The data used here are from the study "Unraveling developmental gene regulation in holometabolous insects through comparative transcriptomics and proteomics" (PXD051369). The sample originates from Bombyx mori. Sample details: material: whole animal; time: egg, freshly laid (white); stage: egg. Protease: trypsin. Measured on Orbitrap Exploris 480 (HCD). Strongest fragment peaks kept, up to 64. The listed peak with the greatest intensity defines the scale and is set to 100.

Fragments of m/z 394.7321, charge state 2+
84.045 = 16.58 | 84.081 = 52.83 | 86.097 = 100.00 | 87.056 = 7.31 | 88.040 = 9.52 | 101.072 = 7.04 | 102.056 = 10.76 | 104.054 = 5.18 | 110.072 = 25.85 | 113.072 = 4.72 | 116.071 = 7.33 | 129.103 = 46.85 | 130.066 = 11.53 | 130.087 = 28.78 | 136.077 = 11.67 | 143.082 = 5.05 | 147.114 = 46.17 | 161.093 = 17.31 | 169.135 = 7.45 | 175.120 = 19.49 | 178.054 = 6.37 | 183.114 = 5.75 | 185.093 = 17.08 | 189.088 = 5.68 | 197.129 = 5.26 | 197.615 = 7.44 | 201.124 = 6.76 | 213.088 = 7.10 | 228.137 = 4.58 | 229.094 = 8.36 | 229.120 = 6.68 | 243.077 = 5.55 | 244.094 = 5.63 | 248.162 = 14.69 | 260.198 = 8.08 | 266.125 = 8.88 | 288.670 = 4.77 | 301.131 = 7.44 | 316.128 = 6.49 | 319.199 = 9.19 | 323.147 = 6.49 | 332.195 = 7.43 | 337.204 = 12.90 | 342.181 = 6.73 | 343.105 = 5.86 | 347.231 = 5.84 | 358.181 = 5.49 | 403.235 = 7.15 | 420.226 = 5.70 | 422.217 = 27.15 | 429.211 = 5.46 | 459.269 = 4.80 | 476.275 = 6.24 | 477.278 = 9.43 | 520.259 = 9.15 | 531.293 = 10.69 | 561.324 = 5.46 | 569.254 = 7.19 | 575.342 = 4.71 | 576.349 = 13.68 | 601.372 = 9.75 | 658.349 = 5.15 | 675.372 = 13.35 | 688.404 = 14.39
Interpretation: LDVNVTK - 0.80; INEITAK - 0.15
More than one sequence is compatible with the scan.
Peaks accounted for, taking the likeliest candidate: 84.08 [imm(K-NH3)], 86.10 [imm(L/I)], 87.06 [imm(N)], 88.04 [imm(D)], 129.10 [y(1)-H2O], 130.09 [y(1)-NH3], 147.11 [y(1)], 201.12 [a(2)], 229.12 [b(2)], 248.16 [y(2)], 347.23 [y(3)], 658.35 [y(6)-NH3], 675.37 [y(6)]